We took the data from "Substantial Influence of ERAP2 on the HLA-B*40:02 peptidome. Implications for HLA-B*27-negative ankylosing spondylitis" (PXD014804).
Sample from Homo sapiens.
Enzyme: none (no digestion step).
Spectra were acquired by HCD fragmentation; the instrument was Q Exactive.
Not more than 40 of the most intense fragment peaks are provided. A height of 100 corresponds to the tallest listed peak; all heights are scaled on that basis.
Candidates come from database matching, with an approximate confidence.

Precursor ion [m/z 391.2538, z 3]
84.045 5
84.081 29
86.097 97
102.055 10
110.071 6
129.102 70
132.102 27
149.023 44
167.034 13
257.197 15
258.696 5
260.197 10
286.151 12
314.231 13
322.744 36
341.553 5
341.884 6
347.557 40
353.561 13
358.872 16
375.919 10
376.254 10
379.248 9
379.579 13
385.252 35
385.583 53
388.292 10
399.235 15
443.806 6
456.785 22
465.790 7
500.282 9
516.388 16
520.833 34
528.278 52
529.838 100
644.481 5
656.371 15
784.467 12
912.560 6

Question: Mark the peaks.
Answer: [(84.045, "E-H2O immonium"), (84.081, "K-NH3 immonium"), (86.097, "L/I immonium"), (102.055, "E immonium"), (132.102, "y1"), (257.197, "int KK"), (258.696, "y4++"), (260.197, "y2"), (286.151, "b2"), (314.231, "y5-NH3++"), (322.744, "y5++"), (385.252, "prec-H2O+++"), (385.583, "prec-NH3+++"), (388.292, "y3"), (399.235, "b3"), (443.806, "y7++"), (456.785, "b7++"), (500.282, "a4"), (516.388, "y4"), (520.833, "b8++"), (528.278, "b4"), (644.481, "y5"), (656.371, "b5"), (784.467, "b6"), (912.560, "b7")]

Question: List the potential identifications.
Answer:
* RELEKKKKL	0.90

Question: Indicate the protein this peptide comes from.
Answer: Centriolin (CNTRL, Q7Z7A1), residues 952 to 960.